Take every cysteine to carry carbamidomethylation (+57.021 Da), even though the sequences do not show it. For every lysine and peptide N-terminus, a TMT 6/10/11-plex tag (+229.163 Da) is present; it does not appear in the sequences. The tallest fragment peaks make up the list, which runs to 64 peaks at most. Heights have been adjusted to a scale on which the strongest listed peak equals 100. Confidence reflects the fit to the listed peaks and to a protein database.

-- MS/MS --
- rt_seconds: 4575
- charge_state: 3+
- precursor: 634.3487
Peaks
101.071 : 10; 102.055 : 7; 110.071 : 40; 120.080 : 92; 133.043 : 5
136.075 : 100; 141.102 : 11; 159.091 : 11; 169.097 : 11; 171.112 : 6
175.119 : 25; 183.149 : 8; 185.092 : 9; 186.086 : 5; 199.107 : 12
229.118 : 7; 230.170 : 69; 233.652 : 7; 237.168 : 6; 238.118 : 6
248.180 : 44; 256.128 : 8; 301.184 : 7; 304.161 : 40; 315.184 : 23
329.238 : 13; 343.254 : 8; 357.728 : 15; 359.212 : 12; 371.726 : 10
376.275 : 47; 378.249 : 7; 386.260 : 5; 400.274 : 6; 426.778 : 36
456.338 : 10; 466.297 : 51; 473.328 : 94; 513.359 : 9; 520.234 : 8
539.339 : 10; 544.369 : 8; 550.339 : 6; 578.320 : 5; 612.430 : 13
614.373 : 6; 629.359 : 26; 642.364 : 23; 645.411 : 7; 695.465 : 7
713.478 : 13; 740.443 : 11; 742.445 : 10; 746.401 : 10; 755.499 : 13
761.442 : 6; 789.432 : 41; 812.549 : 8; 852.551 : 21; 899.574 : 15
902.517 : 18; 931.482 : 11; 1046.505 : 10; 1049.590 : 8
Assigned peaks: imm(Q) 101.071; imm(E) 102.055; imm(H) 110.071; imm(Y) 136.075; y1 175.119; tag ion 230.170; b2^2 233.652; y2 304.161; b3^2 315.184; b1 329.238; b4^2 371.726; b2 466.297; y4 520.234; b8^2 578.320; b3 629.359; b4 742.445; y6 746.401; y8 931.482; y9 1046.505
Top candidate: VHYILN[+0.9840]GQILTDER, 0.99
Modified residues: deamidation on N6 | Elemental formula: C82[13C]4H138N21[15N]O26 | Precursor error: -0.8 ppm | Bonds covered: 10 of 13 | Taxon: Bos taurus | Observed mass: 1900.024 Da | Residues the ladder does not order: G7-Q8, T11-D12

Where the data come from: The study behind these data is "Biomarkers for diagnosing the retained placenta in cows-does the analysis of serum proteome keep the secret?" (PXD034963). Sample organism: Bos taurus. The study asked whether the serum proteome of dairy cows reveals biomarkers of retained placenta. Serum collected 12-24 h after calving from 9 cows with retained placenta and 6 with physiologic puerperium was compared by TMT-labelled LC-MS/MS, with each run holding five samples plus a pooled internal standard. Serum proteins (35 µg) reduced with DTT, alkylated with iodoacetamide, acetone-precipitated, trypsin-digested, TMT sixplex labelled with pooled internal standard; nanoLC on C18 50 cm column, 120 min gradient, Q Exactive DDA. Experimental condition: material: serum; time: 12-24 h after calving; mixed groups: retained placenta and physiologic puerperium samples plus pooled internal standard. The protease here was trypsin. Run on Q Exactive.